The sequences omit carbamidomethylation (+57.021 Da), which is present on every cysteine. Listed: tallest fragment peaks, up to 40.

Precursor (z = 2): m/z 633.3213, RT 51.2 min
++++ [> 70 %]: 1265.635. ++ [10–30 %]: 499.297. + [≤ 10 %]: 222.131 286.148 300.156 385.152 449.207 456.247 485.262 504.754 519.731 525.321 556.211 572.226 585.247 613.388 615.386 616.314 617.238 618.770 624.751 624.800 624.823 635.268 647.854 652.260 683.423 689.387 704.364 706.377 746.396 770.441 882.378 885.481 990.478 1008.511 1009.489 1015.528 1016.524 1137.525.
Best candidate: KEDFDELLTR (confidence 0.90)
Modifications: none; Elemental formula: C55H88N14O20; Calculated monoisotopic mass: 1264.6299 Da; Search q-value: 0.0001; Precursor neutral mass: 1264.628 Da; Residues the ladder does not order: D3-F4, E6-L8, T9-R10
Annotated peaks: y8++ (504.754), parent-NH3++ (624.800), b5 (635.268), y6 (746.396), b8 (990.478), y8 (1008.511), y9 (1137.525), parent (1265.635)

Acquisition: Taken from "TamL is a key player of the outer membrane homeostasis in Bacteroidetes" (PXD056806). The sample under study is from Flavobacterium johnsoniae. Sample details: medium: CYE medium. For digestion, trypsin was used. Run on timsTOF Pro.